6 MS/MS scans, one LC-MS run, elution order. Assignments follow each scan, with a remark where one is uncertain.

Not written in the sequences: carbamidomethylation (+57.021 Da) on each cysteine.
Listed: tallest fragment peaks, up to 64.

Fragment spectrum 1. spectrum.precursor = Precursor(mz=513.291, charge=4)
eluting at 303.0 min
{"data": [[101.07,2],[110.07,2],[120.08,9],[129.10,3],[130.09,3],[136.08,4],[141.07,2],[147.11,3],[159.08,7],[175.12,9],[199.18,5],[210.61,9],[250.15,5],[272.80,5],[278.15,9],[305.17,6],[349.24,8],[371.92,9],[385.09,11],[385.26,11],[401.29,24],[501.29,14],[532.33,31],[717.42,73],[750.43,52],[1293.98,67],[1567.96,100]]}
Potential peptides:
#1 HRPVGLGVQGLADAFMLLR (90%)
Modifications: none
Protein match: Ribonucleoside-diphosphate reductase (BN1205_013310, B9PYC5)
Labelled peaks:
- 101.07: Q immonium
- 110.07: H immonium
- 120.08: F immonium
- 175.12: y1
- 401.29: y3
- 501.29: b10 2+
- 532.33: y4
- 717.42: b7
- 750.43: y6

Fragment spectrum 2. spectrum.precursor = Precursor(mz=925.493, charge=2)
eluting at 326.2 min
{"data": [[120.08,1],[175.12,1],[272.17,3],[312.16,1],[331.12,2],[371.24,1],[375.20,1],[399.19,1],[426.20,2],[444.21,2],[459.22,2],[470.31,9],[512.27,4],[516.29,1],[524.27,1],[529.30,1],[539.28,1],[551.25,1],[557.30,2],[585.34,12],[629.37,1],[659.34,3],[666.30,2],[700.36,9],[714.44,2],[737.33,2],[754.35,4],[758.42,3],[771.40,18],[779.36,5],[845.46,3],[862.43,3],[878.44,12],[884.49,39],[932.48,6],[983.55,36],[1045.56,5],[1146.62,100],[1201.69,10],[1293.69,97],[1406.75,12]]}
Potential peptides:
#1 LSENLFYVLADDVVPR (99%)
Modifications: none
Protein match: Putative splicing factor 3b, subunit 3 (BN1205_024620, B9PGZ9)
Labelled peaks:
- 120.08: F immonium
- 175.12: y1
- 272.17: y2
- 312.16: b3-H2O
- 331.12: internal-SEN
- 371.24: y3
- 375.20: internal-NLF
- 426.20: b4-H2O
- 444.21: b4
- 470.31: y4
- 539.28: b5-H2O
- 557.30: b5
- 585.34: y5
- 700.36: y6
- 771.40: y7
- 884.49: y8
- 983.55: y9
- 1146.62: y10
- 1293.69: y11

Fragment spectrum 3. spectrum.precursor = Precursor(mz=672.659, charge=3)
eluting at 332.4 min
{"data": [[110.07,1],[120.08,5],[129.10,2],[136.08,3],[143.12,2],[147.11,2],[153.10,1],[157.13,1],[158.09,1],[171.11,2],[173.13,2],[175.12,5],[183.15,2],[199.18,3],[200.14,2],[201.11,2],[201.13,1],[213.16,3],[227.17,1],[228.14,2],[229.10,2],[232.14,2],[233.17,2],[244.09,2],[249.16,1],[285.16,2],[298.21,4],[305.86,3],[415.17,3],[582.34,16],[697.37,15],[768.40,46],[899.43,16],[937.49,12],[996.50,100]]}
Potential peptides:
#1 MSIVCIGMGAPMADFFIR (90%)
Modifications: only the fixed ones
Protein match: Phosphorylase family protein (BN1205_094720, A0A0F7V4E5)
Labelled peaks:
- 120.08: F immonium
- 143.12: internal-IG-CO
- 158.09: y1-NH3
- 171.11: internal-IG
- 173.13: internal-SI-CO
- 175.12: y1
- 201.11: internal-PM-CO
- 201.13: internal-SI
- 213.16: internal-IV
- 229.10: internal-PM
- 582.34: y4
- 697.37: y5
- 768.40: y6
- 899.43: y7
- 996.50: y8

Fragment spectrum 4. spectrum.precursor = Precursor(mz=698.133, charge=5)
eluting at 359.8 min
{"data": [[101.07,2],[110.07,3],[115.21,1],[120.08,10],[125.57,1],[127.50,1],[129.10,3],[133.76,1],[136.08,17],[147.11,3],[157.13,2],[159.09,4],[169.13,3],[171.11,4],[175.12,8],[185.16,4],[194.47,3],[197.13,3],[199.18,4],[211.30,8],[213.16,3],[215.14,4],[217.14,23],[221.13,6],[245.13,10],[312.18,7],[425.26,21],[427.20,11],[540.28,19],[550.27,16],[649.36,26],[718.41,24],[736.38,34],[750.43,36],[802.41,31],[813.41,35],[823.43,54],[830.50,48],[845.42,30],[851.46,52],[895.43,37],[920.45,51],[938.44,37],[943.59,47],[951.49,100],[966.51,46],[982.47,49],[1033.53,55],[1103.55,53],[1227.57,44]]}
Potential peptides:
#1 MLTPMEVAHSFVYQYYYM[+15.9949]LHDTPLDLHR (80%)
#2 MLTPM[+15.9949]EVAHSFVYQYYYMLHDTPLDLHR (10%)
The site of the modification is ambiguous.
Protein match: Nuclear transport factor 2 (Ntf2) domain-containing protein (BN1205_103690, B9PP21)
Labelled peaks for the leading candidate:
- 101.07: Q immonium
- 110.07: H immonium
- 120.08: F immonium
- 136.08: Y immonium
- 175.12: y1
- 217.14: a2
- 245.13: b2
- 312.18: y2
- 425.26: y3
- 540.28: y4
- 750.43: y6
- 813.41: y13-CH4SO 2+
- 845.42: y13 2+
- 851.46: y7
- 966.51: y8
- 982.47: y15-NH3 2+
- 1103.55: y9
Likely interfering peptide: YKGESVQGALILAELLSAVK, 3+, precursor 697.07. Ions: y1 147.11, y8 830.50, b9 920.45, y9 943.59, b10 1033.53

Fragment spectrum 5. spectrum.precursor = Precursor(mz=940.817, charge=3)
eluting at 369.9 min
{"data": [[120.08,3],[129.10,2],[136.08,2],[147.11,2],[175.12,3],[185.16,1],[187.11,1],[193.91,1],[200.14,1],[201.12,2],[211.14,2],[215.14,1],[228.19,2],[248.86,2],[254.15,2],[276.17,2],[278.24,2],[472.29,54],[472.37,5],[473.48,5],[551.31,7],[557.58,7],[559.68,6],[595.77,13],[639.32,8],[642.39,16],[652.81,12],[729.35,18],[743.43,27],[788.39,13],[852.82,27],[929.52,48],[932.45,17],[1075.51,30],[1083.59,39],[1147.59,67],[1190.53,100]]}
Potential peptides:
#1 M[+15.9949]LRDEVTVDDIATVVAM[+15.9949]WTGIPVTR (90%)
Modifications: oxidation on M1 and oxidation on M17
Labelled peaks:
- 175.12: y1
- 201.12: internal-VT
- 211.14: internal-IP
- 276.17: y2
- 472.29: y4
- 595.77: b10 2+
- 642.39: y6
- 729.35: b13-H2O 2+
- 743.43: y7
- 929.52: y8
- 1075.51: b9
- 1083.59: y10-CH4SO
- 1147.59: y10
- 1190.53: b10

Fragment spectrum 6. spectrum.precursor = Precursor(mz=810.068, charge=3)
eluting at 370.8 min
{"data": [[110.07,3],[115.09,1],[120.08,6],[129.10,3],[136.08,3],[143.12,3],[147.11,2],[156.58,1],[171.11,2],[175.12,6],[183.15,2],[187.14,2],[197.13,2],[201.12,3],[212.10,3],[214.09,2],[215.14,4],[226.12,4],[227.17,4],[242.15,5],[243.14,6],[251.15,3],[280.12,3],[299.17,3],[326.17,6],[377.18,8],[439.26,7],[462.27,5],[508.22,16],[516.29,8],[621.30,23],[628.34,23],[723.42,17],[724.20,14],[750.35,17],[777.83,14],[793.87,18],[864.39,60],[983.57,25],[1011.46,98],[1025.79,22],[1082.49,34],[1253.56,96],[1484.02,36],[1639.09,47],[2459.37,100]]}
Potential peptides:
#1 LETLQTVFSGVGNAFNELMSDR (90%)
Modifications: none
Protein match: ATPase, AAA family domain-containing protein (BN1205_062690, B6KM09)
Labelled peaks:
- 120.08: F immonium
- 175.12: y1
- 201.12: internal-TV
- 215.14: a2
- 242.15: internal-LQ
- 243.14: b2
- 326.17: b3-H2O
- 377.18: y3
- 439.26: b4-H2O
- 508.22: y4
- 621.30: y5
- 750.35: y6
- 864.39: y7
- 1011.46: y8
- 1082.49: y9
- 1253.56: y11

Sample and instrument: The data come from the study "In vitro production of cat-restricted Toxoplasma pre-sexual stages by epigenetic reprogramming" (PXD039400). Species listed for the study: Homo sapiens and Toxoplasma gondii RH. Conditions of this sample: strain: RH AP2XII-1 mAID / AP2XI-2 mAID; material: infected human foreskin fibroblast cells; genotype: AP2XII-1 and AP2XI-2 conditional double knockdown (auxin-inducible degron); treatment: indole-3-acetic acid (AP2 depletion); time: 48 h; medium: DMEM with 10% fetal bovine serum. Proteins were proteolysed with trypsin. Spectrometer: Q Exactive HF.